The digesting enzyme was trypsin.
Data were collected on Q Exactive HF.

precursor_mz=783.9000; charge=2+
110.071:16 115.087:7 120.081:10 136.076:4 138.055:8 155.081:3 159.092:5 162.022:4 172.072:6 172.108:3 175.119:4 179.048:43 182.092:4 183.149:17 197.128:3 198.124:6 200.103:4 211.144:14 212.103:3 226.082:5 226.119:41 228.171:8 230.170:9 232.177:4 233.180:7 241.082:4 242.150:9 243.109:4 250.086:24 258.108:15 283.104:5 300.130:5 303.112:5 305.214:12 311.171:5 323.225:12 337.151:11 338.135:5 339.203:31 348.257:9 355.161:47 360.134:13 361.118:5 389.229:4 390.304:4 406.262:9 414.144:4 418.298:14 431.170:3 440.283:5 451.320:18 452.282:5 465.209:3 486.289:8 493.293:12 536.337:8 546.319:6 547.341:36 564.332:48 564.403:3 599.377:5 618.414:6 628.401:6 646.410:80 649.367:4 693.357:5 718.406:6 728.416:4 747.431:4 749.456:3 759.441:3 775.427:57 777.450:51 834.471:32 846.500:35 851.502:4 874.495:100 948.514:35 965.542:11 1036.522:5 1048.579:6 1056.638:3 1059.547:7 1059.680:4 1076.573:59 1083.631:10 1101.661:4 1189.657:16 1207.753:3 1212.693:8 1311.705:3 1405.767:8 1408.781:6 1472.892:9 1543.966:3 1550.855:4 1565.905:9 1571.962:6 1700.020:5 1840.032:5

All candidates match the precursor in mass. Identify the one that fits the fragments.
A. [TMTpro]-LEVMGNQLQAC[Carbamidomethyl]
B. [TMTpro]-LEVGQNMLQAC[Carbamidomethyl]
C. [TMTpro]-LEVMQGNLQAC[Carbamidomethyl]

A

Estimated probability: 0.99
Interpreted peaks: 646.410 [b3], 1076.573 [b7], 777.450 [b4], 179.048 [y1], 547.341 [b2], 948.514 [b6], 834.471 [b5], 250.086 [y2], 1189.657 [b8], 418.298 [b1], 360.134 [y3-H2O], 305.214 [intact tag], 1059.547 [b7-NH3], 618.414 [a3], 1048.579 [a7], 628.401 [b3-H2O], 361.118 [y3-NH3], 303.112 [internal MGN], 300.130 [internal GNQ], 390.304 [a1], 759.441 [b4-H2O], 749.456 [a4], 431.170 [internal MGNQ]